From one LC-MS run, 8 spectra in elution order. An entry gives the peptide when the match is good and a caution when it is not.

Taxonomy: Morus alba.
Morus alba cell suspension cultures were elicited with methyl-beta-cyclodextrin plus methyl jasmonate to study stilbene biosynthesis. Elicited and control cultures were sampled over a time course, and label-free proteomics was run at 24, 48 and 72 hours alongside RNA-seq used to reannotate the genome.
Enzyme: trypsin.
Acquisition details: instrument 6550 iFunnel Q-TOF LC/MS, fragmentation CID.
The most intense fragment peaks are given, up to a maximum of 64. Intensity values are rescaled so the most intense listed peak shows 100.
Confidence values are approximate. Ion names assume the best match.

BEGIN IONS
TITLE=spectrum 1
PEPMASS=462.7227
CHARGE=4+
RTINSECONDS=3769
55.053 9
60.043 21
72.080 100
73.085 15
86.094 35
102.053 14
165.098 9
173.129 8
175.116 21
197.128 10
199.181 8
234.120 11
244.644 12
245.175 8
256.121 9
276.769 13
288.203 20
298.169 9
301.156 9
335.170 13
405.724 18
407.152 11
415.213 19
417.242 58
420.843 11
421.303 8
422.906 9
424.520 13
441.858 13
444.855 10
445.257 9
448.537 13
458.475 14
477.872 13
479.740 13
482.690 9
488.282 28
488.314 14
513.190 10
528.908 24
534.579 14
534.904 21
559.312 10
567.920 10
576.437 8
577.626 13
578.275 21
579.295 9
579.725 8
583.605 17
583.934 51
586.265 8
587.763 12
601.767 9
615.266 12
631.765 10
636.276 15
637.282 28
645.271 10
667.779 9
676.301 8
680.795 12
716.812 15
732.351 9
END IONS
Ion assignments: 60.043 S immonium, 72.080 V immonium, 86.094 L/I immonium, 102.053 E immonium, 175.116 y1, 244.644 y4++, 288.203 y2, 417.242 y3, 458.475 p-NH3++++, 488.282 y4, 534.579 y14+++, 559.312 y5, 583.605 y15+++, 601.767 b10++, 636.276 b11-H2O++, 645.271 b11++, 680.795 b12++
First choice: VFDKDQNGFISAAELR + a potassium ion in place of a proton (+37.956 Da) (site open) (prob. 90%)

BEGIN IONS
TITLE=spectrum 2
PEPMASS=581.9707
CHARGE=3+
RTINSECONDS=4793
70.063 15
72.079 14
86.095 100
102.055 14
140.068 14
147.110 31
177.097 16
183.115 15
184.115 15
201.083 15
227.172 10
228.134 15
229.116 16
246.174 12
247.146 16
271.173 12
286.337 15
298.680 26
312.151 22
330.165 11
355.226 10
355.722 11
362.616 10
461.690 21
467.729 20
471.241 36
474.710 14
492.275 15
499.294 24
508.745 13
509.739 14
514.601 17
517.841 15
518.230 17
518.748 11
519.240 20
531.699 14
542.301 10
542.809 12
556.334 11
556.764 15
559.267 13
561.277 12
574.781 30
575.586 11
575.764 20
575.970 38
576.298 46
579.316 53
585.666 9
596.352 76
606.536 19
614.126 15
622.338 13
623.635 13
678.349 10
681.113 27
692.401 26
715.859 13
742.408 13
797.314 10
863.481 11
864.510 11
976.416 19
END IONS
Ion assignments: none made
First choice: unknown

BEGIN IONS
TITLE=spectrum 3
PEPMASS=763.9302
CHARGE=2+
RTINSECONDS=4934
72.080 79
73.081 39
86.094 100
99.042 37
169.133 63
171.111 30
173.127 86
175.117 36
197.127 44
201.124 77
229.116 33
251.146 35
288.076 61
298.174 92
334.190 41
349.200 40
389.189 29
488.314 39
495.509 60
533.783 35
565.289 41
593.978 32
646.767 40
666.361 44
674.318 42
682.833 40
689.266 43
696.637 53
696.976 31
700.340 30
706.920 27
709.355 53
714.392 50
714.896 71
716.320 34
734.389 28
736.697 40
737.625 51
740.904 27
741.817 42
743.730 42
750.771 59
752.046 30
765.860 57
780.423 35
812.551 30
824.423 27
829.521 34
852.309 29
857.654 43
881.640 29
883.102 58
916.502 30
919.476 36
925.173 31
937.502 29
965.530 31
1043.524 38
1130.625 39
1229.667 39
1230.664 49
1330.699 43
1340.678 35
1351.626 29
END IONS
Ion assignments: 72.080 V immonium, 86.094 L/I immonium, 169.133 a2, 175.117 y1, 197.127 b2, 298.174 b3, 488.314 y4, 714.392 y13++, 714.896 y13++ isotope, 916.502 y8, 1229.667 y11, 1230.664 y11 isotope, 1330.699 y12
First choice: VPTVDVS[Formyl]VVDLTVR (prob. 85%)

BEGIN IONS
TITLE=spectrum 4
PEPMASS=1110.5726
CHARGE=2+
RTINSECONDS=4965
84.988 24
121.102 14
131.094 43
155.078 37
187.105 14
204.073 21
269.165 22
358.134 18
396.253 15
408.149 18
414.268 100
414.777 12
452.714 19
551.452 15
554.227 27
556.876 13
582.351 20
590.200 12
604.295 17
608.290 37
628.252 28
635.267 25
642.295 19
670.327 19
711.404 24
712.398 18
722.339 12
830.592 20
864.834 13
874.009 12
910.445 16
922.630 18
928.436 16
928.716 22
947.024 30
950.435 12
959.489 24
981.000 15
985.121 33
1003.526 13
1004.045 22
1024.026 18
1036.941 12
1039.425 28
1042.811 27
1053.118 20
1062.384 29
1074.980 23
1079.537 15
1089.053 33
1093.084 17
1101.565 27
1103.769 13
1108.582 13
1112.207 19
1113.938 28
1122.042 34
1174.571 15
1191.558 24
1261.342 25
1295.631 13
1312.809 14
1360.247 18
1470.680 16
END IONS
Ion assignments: 414.268 y4, 582.351 y6, 711.404 y7, 1101.565 p-H2O++, 1295.631 b12
First choice: VDTNSNLLTTITVDEPAPGLK, carrying a sodium ion in place of a proton (+21.982 Da) at an undetermined site (prob. 40%)

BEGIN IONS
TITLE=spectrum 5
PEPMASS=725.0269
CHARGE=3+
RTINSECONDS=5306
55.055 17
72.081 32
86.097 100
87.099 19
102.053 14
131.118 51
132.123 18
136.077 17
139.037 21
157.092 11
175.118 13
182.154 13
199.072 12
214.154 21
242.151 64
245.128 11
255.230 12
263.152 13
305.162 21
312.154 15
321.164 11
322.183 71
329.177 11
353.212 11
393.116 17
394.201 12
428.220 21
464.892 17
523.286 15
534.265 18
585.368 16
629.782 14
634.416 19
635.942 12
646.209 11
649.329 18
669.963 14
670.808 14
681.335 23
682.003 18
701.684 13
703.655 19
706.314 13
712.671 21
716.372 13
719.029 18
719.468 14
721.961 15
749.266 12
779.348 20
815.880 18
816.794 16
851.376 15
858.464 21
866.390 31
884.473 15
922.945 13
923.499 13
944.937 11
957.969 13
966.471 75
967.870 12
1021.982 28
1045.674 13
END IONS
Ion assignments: none made
First choice: unknown

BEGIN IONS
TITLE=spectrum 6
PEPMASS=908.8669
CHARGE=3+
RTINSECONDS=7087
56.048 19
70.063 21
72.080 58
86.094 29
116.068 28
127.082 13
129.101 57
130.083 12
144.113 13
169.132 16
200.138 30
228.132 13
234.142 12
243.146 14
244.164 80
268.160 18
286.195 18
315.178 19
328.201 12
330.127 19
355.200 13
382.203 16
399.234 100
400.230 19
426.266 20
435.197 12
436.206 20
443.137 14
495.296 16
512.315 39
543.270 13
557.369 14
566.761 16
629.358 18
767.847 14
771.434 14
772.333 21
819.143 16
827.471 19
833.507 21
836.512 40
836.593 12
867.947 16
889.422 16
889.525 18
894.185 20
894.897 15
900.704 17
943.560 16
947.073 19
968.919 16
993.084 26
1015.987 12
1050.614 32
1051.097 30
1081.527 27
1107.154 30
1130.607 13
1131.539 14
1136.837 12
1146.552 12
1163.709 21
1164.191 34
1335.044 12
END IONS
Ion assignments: 70.063 P immonium, 72.080 V immonium, 86.094 L/I immonium, 129.101 y1-H2O, 200.138 a2, 228.132 b2, 234.142 y2, 330.127 int DVD, 382.203 b3-NH3, 399.234 b3, 495.296 b4-NH3, 512.315 b4, 557.369 y5, 836.512 y17++, 943.560 y19++, 993.084 y20++, 1050.614 y21++, 1107.154 y22++, 1163.709 y23++
First choice: NLK[Carbamyl]LIDVDVPVVGGHAGITILPLLSK (prob. 40%)

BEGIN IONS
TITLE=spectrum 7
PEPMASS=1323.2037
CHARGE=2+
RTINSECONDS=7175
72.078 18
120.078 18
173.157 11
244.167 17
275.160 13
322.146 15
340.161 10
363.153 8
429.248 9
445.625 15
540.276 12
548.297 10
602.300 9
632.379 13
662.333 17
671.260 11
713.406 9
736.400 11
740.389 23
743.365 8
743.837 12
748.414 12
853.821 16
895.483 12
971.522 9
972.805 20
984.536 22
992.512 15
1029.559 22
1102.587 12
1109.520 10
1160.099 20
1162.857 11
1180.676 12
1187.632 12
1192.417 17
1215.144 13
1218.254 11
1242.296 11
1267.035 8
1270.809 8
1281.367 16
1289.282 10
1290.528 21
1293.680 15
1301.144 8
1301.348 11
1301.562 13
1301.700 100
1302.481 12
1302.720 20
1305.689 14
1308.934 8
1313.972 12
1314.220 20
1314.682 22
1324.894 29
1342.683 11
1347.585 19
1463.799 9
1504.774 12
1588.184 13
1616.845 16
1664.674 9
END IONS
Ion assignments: none made
First choice: unassigned

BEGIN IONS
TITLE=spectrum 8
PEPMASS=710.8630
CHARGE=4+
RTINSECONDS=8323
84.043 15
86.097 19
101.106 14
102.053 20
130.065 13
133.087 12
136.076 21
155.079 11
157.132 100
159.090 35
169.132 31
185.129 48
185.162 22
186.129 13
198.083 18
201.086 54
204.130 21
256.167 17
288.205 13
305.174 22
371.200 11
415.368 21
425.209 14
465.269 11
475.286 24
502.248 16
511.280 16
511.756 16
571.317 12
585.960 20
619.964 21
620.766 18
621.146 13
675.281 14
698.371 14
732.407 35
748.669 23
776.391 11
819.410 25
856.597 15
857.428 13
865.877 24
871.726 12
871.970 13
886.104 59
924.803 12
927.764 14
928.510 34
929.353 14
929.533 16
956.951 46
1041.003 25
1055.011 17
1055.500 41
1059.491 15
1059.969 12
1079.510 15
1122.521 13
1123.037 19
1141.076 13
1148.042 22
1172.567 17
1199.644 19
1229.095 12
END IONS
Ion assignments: 84.043 E-H2O immonium, 86.097 L/I immonium, 101.106 K immonium, 136.076 Y immonium, 157.132 a2, 159.090 W immonium, 185.129 b2, 204.130 y2, 256.167 b3, 475.286 y5, 732.407 y7, 928.510 y9, 1122.521 y20++
First choice: AIAELVSDWTNVVLAYEPVWAIGTGK with a potassium ion in place of a proton (+37.956 Da) (unlocalised) (prob. 30%)